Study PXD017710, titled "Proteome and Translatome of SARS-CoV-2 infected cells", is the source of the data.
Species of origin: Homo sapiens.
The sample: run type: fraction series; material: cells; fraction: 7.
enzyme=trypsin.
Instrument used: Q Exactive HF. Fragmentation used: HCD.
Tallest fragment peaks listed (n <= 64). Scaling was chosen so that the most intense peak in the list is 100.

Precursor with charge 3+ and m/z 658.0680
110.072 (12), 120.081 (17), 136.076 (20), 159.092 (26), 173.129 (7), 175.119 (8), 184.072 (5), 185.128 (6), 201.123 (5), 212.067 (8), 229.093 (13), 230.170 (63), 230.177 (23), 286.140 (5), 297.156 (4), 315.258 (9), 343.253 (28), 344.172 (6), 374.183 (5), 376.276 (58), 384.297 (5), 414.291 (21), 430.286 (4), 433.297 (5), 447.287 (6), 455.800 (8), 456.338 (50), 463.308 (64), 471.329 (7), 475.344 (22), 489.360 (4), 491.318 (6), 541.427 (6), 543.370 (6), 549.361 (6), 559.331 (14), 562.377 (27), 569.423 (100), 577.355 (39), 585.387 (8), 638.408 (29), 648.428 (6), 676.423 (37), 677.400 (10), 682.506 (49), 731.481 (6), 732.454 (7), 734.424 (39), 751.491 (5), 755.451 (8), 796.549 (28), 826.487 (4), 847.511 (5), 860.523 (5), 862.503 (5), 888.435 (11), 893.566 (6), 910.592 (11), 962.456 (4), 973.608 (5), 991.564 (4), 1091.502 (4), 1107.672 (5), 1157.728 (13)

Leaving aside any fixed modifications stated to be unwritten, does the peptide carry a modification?
Yes, the peptide carries a TMT 6/10/11-plex tag on the N-terminus and a TMT 6/10/11-plex tag on K15.

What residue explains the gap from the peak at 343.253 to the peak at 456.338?
It works out to 113.085, which fits leucine or isoleucine (L/I) (residue mass 113.084).

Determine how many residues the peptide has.
The peptide has 15 residues.

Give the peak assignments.
ion	m/z
y1	376.276
y2	463.308
y3	562.377
y4	677.400
y5	734.424
y6	847.511
y8	991.564
b1	343.253
b2	456.338
b3	569.423
b4	682.506
b5	796.549
b6	910.592
b6-NH3	893.566
b9-H2O	1107.672
a1	315.258
a3	541.427
int SL-CO	173.129
int SL	201.123
int NN	229.093
int LGD	286.140
tag ion	230.170

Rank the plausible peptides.
(tmt)-LLLINNAGSLGDVSK(tmt)
Reliability: confident, 99%
Probably co-isolated: (tmt)-VTLPDAFLPAQVC(cam)SAR [z=3] - y1 175.119, b2 430.286, b3 543.370, b5 755.451, b6 826.487, y8 888.435